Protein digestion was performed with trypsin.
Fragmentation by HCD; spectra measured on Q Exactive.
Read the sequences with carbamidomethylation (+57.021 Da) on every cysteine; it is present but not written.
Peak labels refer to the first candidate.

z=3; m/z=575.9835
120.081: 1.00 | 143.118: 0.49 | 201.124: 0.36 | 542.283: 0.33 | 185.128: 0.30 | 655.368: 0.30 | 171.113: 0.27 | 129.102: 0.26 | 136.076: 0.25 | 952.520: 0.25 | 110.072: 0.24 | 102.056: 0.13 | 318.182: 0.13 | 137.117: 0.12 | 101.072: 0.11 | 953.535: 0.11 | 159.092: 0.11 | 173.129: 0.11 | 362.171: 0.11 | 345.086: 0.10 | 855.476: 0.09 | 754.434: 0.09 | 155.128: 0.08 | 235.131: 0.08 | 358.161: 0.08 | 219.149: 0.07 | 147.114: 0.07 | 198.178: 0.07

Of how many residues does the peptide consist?
Peptide length = 15 residues.

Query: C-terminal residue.
R (arginine).

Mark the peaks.
y1 185.128
y4 542.283
y5 655.368
y6 754.434
y7 855.476
b2 171.113
b3 318.182
a2 143.118
int(TV-CO) 173.129
int(TV) 201.124
int(DLE) 358.161
int(FVD) 362.171
imm E 102.056
imm F 120.081

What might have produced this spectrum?
AVFVDLEPTVIDEIR[Label:13C(6)15N(4)]
Confidence: 99%
Close rivals: none close

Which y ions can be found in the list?
y1, y4, y5, y6 and y7.

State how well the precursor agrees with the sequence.
Theoretical m/z = 575.9814, thus error = +3.6 ppm.

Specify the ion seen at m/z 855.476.
The m/z 855.476 peak is y7, meaning the last 7 residues (TVIDEIR), charge 1+.

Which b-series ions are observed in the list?
b2 and b3.